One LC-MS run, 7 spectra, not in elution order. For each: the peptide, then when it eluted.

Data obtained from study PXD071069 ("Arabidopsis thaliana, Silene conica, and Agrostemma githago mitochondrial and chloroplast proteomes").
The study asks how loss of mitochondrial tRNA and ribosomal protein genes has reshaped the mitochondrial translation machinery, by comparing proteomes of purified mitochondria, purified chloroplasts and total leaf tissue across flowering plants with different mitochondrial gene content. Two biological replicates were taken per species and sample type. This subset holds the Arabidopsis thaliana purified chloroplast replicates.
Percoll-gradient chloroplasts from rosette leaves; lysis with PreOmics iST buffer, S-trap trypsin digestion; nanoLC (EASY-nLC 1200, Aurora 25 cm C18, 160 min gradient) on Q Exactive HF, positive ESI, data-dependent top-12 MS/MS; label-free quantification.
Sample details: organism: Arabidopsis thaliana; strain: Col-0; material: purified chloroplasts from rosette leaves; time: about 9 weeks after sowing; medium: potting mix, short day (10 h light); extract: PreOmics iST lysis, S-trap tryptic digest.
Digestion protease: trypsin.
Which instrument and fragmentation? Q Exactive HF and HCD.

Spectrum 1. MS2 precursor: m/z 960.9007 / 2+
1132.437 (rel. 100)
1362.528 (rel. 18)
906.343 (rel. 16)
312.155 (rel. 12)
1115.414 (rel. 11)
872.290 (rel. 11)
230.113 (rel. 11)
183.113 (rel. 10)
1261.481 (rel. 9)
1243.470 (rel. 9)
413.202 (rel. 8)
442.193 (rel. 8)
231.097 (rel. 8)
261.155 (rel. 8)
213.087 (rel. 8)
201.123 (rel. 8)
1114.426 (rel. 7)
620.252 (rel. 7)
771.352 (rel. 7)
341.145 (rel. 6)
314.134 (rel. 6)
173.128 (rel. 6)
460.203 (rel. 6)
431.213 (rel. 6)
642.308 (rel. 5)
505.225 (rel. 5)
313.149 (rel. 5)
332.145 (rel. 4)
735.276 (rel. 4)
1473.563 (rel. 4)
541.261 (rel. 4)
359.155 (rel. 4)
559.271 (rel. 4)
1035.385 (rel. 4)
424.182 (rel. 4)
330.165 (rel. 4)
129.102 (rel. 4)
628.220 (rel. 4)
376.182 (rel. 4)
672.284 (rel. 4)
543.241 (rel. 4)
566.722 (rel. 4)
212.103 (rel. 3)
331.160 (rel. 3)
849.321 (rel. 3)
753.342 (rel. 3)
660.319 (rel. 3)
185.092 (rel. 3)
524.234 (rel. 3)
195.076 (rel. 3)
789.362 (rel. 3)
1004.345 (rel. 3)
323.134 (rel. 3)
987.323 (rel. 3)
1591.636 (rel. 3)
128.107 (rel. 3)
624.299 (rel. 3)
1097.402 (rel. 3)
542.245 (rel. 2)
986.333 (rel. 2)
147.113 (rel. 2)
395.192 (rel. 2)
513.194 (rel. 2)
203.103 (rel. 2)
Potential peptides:
  VTETQTEPEGNDDEDNK	near certain
Ions assigned:
1132.437 (rel. 100) y10
1362.528 (rel. 18) y12
906.343 (rel. 16) y8
312.155 (rel. 12) b3-H2O
1115.414 (rel. 11) y10-NH3
872.290 (rel. 11) ?
230.113 (rel. 11) internal-TQ
183.113 (rel. 10) b2-H2O
1261.481 (rel. 9) y11
1243.470 (rel. 9) y11-H2O
413.202 (rel. 8) b4-H2O
442.193 (rel. 8) ?
231.097 (rel. 8) internal-TE
261.155 (rel. 8) y2
213.087 (rel. 8) internal-TE-H2O
201.123 (rel. 8) b2
1114.426 (rel. 7) y10-H2O
620.252 (rel. 7) y5
771.352 (rel. 7) b7-H2O
341.145 (rel. 6) ?
314.134 (rel. 6) internal-TET-H2O
173.128 (rel. 6) a2
460.203 (rel. 6) internal-TETQ
431.213 (rel. 6) b4
642.308 (rel. 5) b6-H2O
505.225 (rel. 5) y4
313.149 (rel. 5) internal-TQT-H2O
332.145 (rel. 4) internal-TET
735.276 (rel. 4) y6
1473.563 (rel. 4) y13-NH3
541.261 (rel. 4) b5-H2O
359.155 (rel. 4) y3-NH3
559.271 (rel. 4) b5
1035.385 (rel. 4) y9
424.182 (rel. 4) ?
330.165 (rel. 4) b3
129.102 (rel. 4) y1-H2O
628.220 (rel. 4) internal-PEGNDD
376.182 (rel. 4) y3
672.284 (rel. 4) ?
543.241 (rel. 4) ?
566.722 (rel. 4) y10²⁺
212.103 (rel. 3) internal-TQ-H2O
331.160 (rel. 3) internal-TQT
849.321 (rel. 3) y7
753.342 (rel. 3) ?
660.319 (rel. 3) b6
185.092 (rel. 3) ?
524.234 (rel. 3) ?
195.076 (rel. 3) ?
789.362 (rel. 3) b7
1004.345 (rel. 3) ?
323.134 (rel. 3) ?
987.323 (rel. 3) ?
1591.636 (rel. 3) y14
128.107 (rel. 3) ?
624.299 (rel. 3) ?
1097.402 (rel. 3) ?
542.245 (rel. 2) b5-NH3
986.333 (rel. 2) ?
147.113 (rel. 2) y1
395.192 (rel. 2) ?
513.194 (rel. 2) internal-PEGND
203.103 (rel. 2) internal-TE-CO
RT: 8.8 min

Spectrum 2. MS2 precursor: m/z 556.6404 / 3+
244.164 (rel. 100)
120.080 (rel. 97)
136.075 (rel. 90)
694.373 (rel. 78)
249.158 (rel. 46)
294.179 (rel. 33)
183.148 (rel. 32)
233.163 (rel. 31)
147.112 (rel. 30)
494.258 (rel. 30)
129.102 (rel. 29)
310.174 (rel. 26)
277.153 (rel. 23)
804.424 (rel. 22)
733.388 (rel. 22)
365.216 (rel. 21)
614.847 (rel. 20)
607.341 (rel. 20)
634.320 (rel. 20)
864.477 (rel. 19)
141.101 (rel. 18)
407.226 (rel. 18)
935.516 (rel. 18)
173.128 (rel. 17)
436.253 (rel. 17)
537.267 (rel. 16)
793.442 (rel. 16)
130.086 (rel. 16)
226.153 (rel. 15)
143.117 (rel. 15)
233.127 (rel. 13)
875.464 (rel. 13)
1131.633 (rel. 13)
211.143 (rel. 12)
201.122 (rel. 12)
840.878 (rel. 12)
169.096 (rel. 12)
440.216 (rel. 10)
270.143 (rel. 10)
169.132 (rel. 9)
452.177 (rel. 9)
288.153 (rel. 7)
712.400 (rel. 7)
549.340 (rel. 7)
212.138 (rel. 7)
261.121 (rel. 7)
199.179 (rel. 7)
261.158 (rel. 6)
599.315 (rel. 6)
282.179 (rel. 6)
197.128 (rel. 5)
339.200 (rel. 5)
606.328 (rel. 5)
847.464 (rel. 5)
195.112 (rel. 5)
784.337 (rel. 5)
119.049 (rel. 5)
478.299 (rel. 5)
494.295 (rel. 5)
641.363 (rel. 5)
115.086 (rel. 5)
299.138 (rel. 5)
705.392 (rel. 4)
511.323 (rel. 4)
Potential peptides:
  LYYPPVAAVSISYPK	near certain
Ions assigned:
244.164 (rel. 100) y2
120.080 (rel. 97) ?
136.075 (rel. 90) imm. Y
694.373 (rel. 78) y6
249.158 (rel. 46) a2
294.179 (rel. 33) internal-PPV
183.148 (rel. 32) ?
233.163 (rel. 31) ?
147.112 (rel. 30) y1
494.258 (rel. 30) y4
129.102 (rel. 29) y1-H2O
310.174 (rel. 26) ?
277.153 (rel. 23) b2
804.424 (rel. 22) b7
733.388 (rel. 22) b6
365.216 (rel. 21) internal-PPVA
614.847 (rel. 20) y12²⁺
607.341 (rel. 20) y5
634.320 (rel. 20) b5
864.477 (rel. 19) y8
141.101 (rel. 18) ?
407.226 (rel. 18) y3
935.516 (rel. 18) y9
173.128 (rel. 17) internal-SI-CO
436.253 (rel. 17) internal-PPVAA
537.267 (rel. 16) b4
793.442 (rel. 16) y7
130.086 (rel. 16) y1-NH3
226.153 (rel. 15) y2-H2O
143.117 (rel. 15) ?
233.127 (rel. 13) internal-YP-CO
875.464 (rel. 13) b8
1131.633 (rel. 13) y11
211.143 (rel. 12) ?
201.122 (rel. 12) internal-SI
840.878 (rel. 12) ?
169.096 (rel. 12) ?
440.216 (rel. 10) b3
270.143 (rel. 10) internal-SIS-H2O
169.132 (rel. 9) internal-PV-CO
452.177 (rel. 9) ?
288.153 (rel. 7) internal-SIS
712.400 (rel. 7) ?
549.340 (rel. 7) ?
212.138 (rel. 7) ?
261.121 (rel. 7) internal-YP
199.179 (rel. 7) ?
261.158 (rel. 6) ?
599.315 (rel. 6) ?
282.179 (rel. 6) ?
197.128 (rel. 5) internal-PV
339.200 (rel. 5) internal-PVAA
606.328 (rel. 5) y12-NH3²⁺
847.464 (rel. 5) a8
195.112 (rel. 5) internal-PP
784.337 (rel. 5) ?
119.049 (rel. 5) ?
478.299 (rel. 5) ?
494.295 (rel. 5) ?
641.363 (rel. 5) ?
115.086 (rel. 5) ?
299.138 (rel. 5) ?
705.392 (rel. 4) a6
511.323 (rel. 4) ?
RT: 114.5 min

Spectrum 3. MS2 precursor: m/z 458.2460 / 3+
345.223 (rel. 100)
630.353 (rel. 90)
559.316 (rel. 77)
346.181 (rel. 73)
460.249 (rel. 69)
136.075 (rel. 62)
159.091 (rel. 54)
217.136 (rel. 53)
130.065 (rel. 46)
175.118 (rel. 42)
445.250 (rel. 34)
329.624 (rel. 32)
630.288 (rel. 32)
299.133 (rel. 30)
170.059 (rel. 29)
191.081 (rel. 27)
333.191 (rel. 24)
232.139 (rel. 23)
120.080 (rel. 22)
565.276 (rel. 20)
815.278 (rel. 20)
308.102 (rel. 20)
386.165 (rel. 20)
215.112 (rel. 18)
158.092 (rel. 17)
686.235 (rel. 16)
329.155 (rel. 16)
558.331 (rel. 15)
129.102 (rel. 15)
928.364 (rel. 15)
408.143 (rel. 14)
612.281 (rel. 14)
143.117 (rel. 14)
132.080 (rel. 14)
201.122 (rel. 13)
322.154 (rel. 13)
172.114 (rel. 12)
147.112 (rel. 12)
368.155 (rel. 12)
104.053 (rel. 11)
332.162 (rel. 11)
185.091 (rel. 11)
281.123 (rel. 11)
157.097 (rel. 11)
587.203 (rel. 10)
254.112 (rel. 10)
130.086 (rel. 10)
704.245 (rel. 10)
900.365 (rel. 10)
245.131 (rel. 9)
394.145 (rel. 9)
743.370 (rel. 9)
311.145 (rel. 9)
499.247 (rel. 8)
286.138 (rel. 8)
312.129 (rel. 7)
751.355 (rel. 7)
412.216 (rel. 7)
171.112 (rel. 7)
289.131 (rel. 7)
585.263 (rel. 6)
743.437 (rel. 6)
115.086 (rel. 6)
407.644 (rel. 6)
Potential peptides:
  MISPSNIAVDIGR	near certain
Ions assigned:
345.223 (rel. 100) y3
630.353 (rel. 90) y6
559.316 (rel. 77) y5
346.181 (rel. 73) ?
460.249 (rel. 69) y4
136.075 (rel. 62) ?
159.091 (rel. 54) ?
217.136 (rel. 53) a2
130.065 (rel. 46) ?
175.118 (rel. 42) y1
445.250 (rel. 34) ?
329.624 (rel. 32) ?
630.288 (rel. 32) b6
299.133 (rel. 30) internal-PSN
170.059 (rel. 29) ?
191.081 (rel. 27) ?
333.191 (rel. 24) ?
232.139 (rel. 23) y2
120.080 (rel. 22) ?
565.276 (rel. 20) ?
815.278 (rel. 20) ?
308.102 (rel. 20) ?
386.165 (rel. 20) internal-SPSN
215.112 (rel. 18) y2-NH3
158.092 (rel. 17) y1-NH3
686.235 (rel. 16) ?
329.155 (rel. 16) ?
558.331 (rel. 15) ?
129.102 (rel. 15) ?
928.364 (rel. 15) ?
408.143 (rel. 14) ?
612.281 (rel. 14) b6-H2O
143.117 (rel. 14) internal-AV-CO
132.080 (rel. 14) ?
201.122 (rel. 13) internal-IS
322.154 (rel. 13) ?
172.114 (rel. 12) ?
147.112 (rel. 12) ?
368.155 (rel. 12) ?
104.053 (rel. 11) imm. M
332.162 (rel. 11) b3
185.091 (rel. 11) internal-SP
281.123 (rel. 11) internal-PSN-H2O
157.097 (rel. 11) internal-SP-CO
587.203 (rel. 10) ?
254.112 (rel. 10) ?
130.086 (rel. 10) ?
704.245 (rel. 10) ?
900.365 (rel. 10) ?
245.131 (rel. 9) b2
394.145 (rel. 9) ?
743.370 (rel. 9) b7
311.145 (rel. 9) ?
499.247 (rel. 8) ?
286.138 (rel. 8) internal-AVD
312.129 (rel. 7) ?
751.355 (rel. 7) ?
412.216 (rel. 7) internal-PSNI
171.112 (rel. 7) internal-AV
289.131 (rel. 7) ?
585.263 (rel. 6) ?
743.437 (rel. 6) y7
115.086 (rel. 6) ?
407.644 (rel. 6) ?
RT: 102.1 min

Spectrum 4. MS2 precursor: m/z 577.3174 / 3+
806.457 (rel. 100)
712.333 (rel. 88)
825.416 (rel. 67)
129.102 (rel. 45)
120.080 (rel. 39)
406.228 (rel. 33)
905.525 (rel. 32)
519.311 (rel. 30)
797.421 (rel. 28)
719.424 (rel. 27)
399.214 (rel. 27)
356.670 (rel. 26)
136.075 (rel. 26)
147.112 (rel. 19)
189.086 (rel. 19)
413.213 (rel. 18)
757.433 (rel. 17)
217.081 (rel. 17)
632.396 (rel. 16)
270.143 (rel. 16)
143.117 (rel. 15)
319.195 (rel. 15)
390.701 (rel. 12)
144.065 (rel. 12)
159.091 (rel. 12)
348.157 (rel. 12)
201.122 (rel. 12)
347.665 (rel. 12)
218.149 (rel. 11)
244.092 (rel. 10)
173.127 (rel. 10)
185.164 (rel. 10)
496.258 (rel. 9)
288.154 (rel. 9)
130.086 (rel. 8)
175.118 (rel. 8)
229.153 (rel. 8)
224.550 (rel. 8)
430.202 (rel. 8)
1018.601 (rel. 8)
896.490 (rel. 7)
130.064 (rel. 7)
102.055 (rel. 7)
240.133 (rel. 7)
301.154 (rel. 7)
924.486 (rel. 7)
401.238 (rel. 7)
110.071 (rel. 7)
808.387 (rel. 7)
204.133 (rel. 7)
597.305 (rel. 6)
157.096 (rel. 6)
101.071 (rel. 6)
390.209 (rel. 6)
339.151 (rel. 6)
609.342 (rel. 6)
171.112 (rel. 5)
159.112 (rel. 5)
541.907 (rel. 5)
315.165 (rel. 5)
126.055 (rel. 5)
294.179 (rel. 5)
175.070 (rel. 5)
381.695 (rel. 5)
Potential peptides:
  DTGRGPQIVSSIISTAK	near certain
Ions assigned:
806.457 (rel. 100) y8
712.333 (rel. 88) b7
825.416 (rel. 67) b8
129.102 (rel. 45) y1-H2O
120.080 (rel. 39) ?
406.228 (rel. 33) y4
905.525 (rel. 32) y9
519.311 (rel. 30) y5
797.421 (rel. 28) a8
719.424 (rel. 27) y7
399.214 (rel. 27) ?
356.670 (rel. 26) b7²⁺
136.075 (rel. 26) ?
147.112 (rel. 19) y1
189.086 (rel. 19) a2
413.213 (rel. 18) b8²⁺
757.433 (rel. 17) y15²⁺
217.081 (rel. 17) b2
632.396 (rel. 16) y6
270.143 (rel. 16) internal-SSI-H2O
143.117 (rel. 15) ?
319.195 (rel. 15) y3
390.701 (rel. 12) ?
144.065 (rel. 12) ?
159.091 (rel. 12) ?
348.157 (rel. 12) b7-NH3²⁺
201.122 (rel. 12) y2-NH3
347.665 (rel. 12) b7-H2O²⁺
218.149 (rel. 11) y2
244.092 (rel. 10) ?
173.127 (rel. 10) ?
185.164 (rel. 10) ?
496.258 (rel. 9) ?
288.154 (rel. 9) internal-SSI
130.086 (rel. 8) y1-NH3
175.118 (rel. 8) ?
229.153 (rel. 8) ?
224.550 (rel. 8) ?
430.202 (rel. 8) b4
1018.601 (rel. 8) y10
896.490 (rel. 7) a9
130.064 (rel. 7) ?
102.055 (rel. 7) ?
240.133 (rel. 7) ?
301.154 (rel. 7) ?
924.486 (rel. 7) b9
401.238 (rel. 7) internal-SSII
110.071 (rel. 7) ?
808.387 (rel. 7) b8-NH3
204.133 (rel. 7) ?
597.305 (rel. 6) ?
157.096 (rel. 6) ?
101.071 (rel. 6) imm. Q
390.209 (rel. 6) ?
339.151 (rel. 6) ?
609.342 (rel. 6) ?
171.112 (rel. 5) ?
159.112 (rel. 5) ?
541.907 (rel. 5) ?
315.165 (rel. 5) ?
126.055 (rel. 5) ?
294.179 (rel. 5) ?
175.070 (rel. 5) internal-SS
381.695 (rel. 5) ?
RT: 98.8 min

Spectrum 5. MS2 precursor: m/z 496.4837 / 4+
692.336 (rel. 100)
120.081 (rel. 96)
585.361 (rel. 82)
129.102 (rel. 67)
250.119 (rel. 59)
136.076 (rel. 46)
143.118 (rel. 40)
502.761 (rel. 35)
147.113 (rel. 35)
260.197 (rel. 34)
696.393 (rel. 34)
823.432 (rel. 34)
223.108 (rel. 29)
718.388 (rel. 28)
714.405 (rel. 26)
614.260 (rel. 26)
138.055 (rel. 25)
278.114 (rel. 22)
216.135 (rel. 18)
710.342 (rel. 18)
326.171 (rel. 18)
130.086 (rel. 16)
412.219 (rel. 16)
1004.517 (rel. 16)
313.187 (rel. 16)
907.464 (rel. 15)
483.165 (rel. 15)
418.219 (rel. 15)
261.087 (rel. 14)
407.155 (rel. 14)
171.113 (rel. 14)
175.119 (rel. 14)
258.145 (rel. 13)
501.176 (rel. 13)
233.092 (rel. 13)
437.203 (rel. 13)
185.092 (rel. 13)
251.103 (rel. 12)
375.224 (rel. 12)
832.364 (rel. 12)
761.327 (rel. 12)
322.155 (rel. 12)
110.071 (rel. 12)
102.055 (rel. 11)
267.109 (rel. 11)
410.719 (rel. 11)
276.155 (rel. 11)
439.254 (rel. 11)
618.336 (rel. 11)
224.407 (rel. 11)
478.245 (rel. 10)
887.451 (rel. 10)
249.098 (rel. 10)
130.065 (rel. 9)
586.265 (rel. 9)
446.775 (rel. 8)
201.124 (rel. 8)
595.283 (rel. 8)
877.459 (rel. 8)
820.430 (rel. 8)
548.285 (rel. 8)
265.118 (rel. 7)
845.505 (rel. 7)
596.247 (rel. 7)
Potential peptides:
  EHSM[+15.9949]IFAM[+15.9949]PSKPGEFSR	near certain
Ions assigned:
692.336 (rel. 100) y6
120.081 (rel. 96) imm. F
585.361 (rel. 82) ?
129.102 (rel. 67) ?
250.119 (rel. 59) ?
136.076 (rel. 46) ?
143.118 (rel. 40) ?
502.761 (rel. 35) y9²⁺
147.113 (rel. 35) ?
260.197 (rel. 34) ?
696.393 (rel. 34) ?
823.432 (rel. 34) ?
223.108 (rel. 29) ?
718.388 (rel. 28) ?
714.405 (rel. 26) ?
614.260 (rel. 26) b5
138.055 (rel. 25) ?
278.114 (rel. 22) ?
216.135 (rel. 18) ?
710.342 (rel. 18) ?
326.171 (rel. 18) ?
130.086 (rel. 16) ?
412.219 (rel. 16) internal-KPGE
1004.517 (rel. 16) y9
313.187 (rel. 16) internal-PSK
907.464 (rel. 15) y8
483.165 (rel. 15) b4-H2O
418.219 (rel. 15) ?
261.087 (rel. 14) ?
407.155 (rel. 14) ?
171.113 (rel. 14) ?
175.119 (rel. 14) y1
258.145 (rel. 13) ?
501.176 (rel. 13) b4
233.092 (rel. 13) ?
437.203 (rel. 13) ?
185.092 (rel. 13) ?
251.103 (rel. 12) ?
375.224 (rel. 12) ?
832.364 (rel. 12) b7
761.327 (rel. 12) b6
322.155 (rel. 12) ?
110.071 (rel. 12) imm. H
102.055 (rel. 11) a1
267.109 (rel. 11) b2
410.719 (rel. 11) y7²⁺
276.155 (rel. 11) ?
439.254 (rel. 11) ?
618.336 (rel. 11) ?
224.407 (rel. 11) ?
478.245 (rel. 10) ?
887.451 (rel. 10) ?
249.098 (rel. 10) b2-H2O
130.065 (rel. 9) ?
586.265 (rel. 9) a5
446.775 (rel. 8) ?
201.124 (rel. 8) ?
595.283 (rel. 8) y5
877.459 (rel. 8) ?
820.430 (rel. 8) y7
548.285 (rel. 8) ?
265.118 (rel. 7) ?
845.505 (rel. 7) ?
596.247 (rel. 7) b5-H2O
RT: 57.7 min

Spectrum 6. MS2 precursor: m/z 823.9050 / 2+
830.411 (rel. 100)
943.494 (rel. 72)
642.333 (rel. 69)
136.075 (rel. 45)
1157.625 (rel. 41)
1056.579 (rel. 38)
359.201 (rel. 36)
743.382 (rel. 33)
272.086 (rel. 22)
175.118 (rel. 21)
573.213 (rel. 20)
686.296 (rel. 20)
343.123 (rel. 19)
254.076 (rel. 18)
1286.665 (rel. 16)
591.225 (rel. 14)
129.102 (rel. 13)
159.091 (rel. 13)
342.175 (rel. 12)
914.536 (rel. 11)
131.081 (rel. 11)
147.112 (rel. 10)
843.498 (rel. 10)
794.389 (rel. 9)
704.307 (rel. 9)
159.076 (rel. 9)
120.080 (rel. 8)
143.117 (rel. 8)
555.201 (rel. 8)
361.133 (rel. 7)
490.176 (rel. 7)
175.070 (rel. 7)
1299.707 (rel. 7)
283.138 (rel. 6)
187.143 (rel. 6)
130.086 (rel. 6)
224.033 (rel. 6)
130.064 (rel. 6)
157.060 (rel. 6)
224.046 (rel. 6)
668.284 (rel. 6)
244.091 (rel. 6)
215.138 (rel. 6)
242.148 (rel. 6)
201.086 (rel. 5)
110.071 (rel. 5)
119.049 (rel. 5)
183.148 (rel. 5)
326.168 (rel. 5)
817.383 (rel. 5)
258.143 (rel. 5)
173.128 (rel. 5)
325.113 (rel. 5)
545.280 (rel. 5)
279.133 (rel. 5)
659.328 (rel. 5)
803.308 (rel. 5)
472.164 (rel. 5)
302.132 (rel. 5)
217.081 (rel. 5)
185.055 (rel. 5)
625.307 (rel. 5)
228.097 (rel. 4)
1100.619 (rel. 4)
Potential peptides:
  DSSAETLLSTPWPSR	near certain
Ions assigned:
830.411 (rel. 100) y7
943.494 (rel. 72) y8
642.333 (rel. 69) y5
136.075 (rel. 45) ?
1157.625 (rel. 41) y10
1056.579 (rel. 38) y9
359.201 (rel. 36) y3
743.382 (rel. 33) y6
272.086 (rel. 22) b3-H2O
175.118 (rel. 21) y1
573.213 (rel. 20) b6-H2O
686.296 (rel. 20) b7-H2O
343.123 (rel. 19) b4-H2O
254.076 (rel. 18) ?
1286.665 (rel. 16) y11
591.225 (rel. 14) b6
129.102 (rel. 13) ?
159.091 (rel. 13) imm. W
342.175 (rel. 12) y3-NH3
914.536 (rel. 11) ?
131.081 (rel. 11) internal-SA-CO
147.112 (rel. 10) ?
843.498 (rel. 10) ?
794.389 (rel. 9) ?
704.307 (rel. 9) b7
159.076 (rel. 9) internal-SA
120.080 (rel. 8) ?
143.117 (rel. 8) ?
555.201 (rel. 8) ?
361.133 (rel. 7) b4
490.176 (rel. 7) b5
175.070 (rel. 7) a2
1299.707 (rel. 7) ?
283.138 (rel. 6) ?
187.143 (rel. 6) internal-TL-CO
130.086 (rel. 6) ?
224.033 (rel. 6) ?
130.064 (rel. 6) ?
157.060 (rel. 6) ?
224.046 (rel. 6) ?
668.284 (rel. 6) ?
244.091 (rel. 6) ?
215.138 (rel. 6) internal-TL
242.148 (rel. 6) ?
201.086 (rel. 5) internal-AE
110.071 (rel. 5) ?
119.049 (rel. 5) ?
183.148 (rel. 5) ?
326.168 (rel. 5) ?
817.383 (rel. 5) b8
258.143 (rel. 5) ?
173.128 (rel. 5) ?
325.113 (rel. 5) ?
545.280 (rel. 5) y4
279.133 (rel. 5) ?
659.328 (rel. 5) ?
803.308 (rel. 5) ?
472.164 (rel. 5) b5-H2O
302.132 (rel. 5) internal-AET
217.081 (rel. 5) ?
185.055 (rel. 5) b2-H2O
625.307 (rel. 5) y5-NH3
228.097 (rel. 4) ?
1100.619 (rel. 4) ?
RT: 107.8 min

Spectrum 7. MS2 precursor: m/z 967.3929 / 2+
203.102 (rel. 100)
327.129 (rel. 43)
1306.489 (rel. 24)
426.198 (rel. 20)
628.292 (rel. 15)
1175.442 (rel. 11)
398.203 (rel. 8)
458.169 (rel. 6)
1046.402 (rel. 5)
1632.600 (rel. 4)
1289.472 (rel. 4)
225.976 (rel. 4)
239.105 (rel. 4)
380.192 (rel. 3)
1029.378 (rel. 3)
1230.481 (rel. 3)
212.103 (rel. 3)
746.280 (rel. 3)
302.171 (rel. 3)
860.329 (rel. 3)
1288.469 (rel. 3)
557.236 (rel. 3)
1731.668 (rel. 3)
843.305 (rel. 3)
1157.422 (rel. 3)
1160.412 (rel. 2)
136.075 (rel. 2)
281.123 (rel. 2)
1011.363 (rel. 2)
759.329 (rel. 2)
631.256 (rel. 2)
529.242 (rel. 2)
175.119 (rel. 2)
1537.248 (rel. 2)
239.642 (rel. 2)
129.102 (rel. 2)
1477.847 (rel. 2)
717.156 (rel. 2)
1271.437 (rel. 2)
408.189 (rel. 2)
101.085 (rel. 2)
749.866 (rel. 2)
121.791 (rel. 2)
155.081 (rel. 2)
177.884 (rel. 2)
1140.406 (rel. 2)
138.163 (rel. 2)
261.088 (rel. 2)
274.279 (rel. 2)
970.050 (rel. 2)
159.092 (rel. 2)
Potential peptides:
  KDEEEDNWEMPGGDVPS	near certain
Ions assigned:
203.102 (rel. 100) y2
327.129 (rel. 43) internal-PGGD
1306.489 (rel. 24) b10
426.198 (rel. 20) internal-PGGDV
628.292 (rel. 15) y7
1175.442 (rel. 11) b9
398.203 (rel. 8) ?
458.169 (rel. 6) ?
1046.402 (rel. 5) b8
1632.600 (rel. 4) b14
1289.472 (rel. 4) b10-NH3
225.976 (rel. 4) ?
239.105 (rel. 4) ?
380.192 (rel. 3) ?
1029.378 (rel. 3) b8-NH3
1230.481 (rel. 3) ?
212.103 (rel. 3) internal-PGG
746.280 (rel. 3) b6
302.171 (rel. 3) y3
860.329 (rel. 3) b7
1288.469 (rel. 3) b10-H2O
557.236 (rel. 3) ?
1731.668 (rel. 3) b15
843.305 (rel. 3) b7-NH3
1157.422 (rel. 3) b9-H2O
1160.412 (rel. 2) ?
136.075 (rel. 2) ?
281.123 (rel. 2) ?
1011.363 (rel. 2) ?
759.329 (rel. 2) y8
631.256 (rel. 2) b5
529.242 (rel. 2) ?
175.119 (rel. 2) ?
1537.248 (rel. 2) ?
239.642 (rel. 2) ?
129.102 (rel. 2) ?
1477.847 (rel. 2) ?
717.156 (rel. 2) ?
1271.437 (rel. 2) ?
408.189 (rel. 2) ?
101.085 (rel. 2) ?
749.866 (rel. 2) ?
121.791 (rel. 2) ?
155.081 (rel. 2) internal-PG
177.884 (rel. 2) ?
1140.406 (rel. 2) ?
138.163 (rel. 2) ?
261.088 (rel. 2) internal-EM
274.279 (rel. 2) ?
970.050 (rel. 2) ?
159.092 (rel. 2) imm. W
RT: 74.7 min